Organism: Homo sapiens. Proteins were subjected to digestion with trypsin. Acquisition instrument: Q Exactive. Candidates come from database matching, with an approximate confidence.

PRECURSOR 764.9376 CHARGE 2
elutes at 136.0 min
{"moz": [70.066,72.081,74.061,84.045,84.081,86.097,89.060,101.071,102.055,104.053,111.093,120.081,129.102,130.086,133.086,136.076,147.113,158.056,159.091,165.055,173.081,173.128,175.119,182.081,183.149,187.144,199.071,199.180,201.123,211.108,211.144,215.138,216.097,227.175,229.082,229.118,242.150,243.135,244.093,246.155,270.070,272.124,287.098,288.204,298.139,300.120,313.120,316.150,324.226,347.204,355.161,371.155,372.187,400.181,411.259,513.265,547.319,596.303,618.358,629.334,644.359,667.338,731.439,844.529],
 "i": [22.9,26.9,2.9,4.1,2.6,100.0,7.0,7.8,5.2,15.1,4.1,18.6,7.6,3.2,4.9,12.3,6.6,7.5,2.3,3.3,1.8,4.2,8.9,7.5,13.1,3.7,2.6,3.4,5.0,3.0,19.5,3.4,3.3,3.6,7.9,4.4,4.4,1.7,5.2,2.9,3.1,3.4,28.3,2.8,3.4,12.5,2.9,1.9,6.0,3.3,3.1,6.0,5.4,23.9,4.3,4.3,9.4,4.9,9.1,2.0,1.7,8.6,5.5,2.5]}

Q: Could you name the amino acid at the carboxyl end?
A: R, that is, arginine.

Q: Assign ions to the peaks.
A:
* 74.061 = T immonium
* 84.045 = E-H2O immonium
* 86.097 = L/I immonium
* 102.055 = E immonium
* 158.056 = b1
* 173.128 = internal-SL-CO
* 175.119 = y1
* 187.144 = internal-LT-CO
* 199.180 = internal-IL-CO
* 201.123 = internal-SL
* 215.138 = internal-LT
* 227.175 = internal-IL
* 243.135 = internal-EI
* 246.155 = y2
* 270.070 = b2-NH3
* 287.098 = b2
* 347.204 = y3
* 372.187 = a3
* 400.181 = b3
* 513.265 = b4
* 547.319 = y5
* 596.303 = b5-H2O
* 618.358 = y6
* 667.338 = b6-H2O
* 731.439 = y7
* 844.529 = y8

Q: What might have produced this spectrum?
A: [Carbamyl]-NEILTAILASLTAR
Certainty: strong, 90%
Runners-up: none close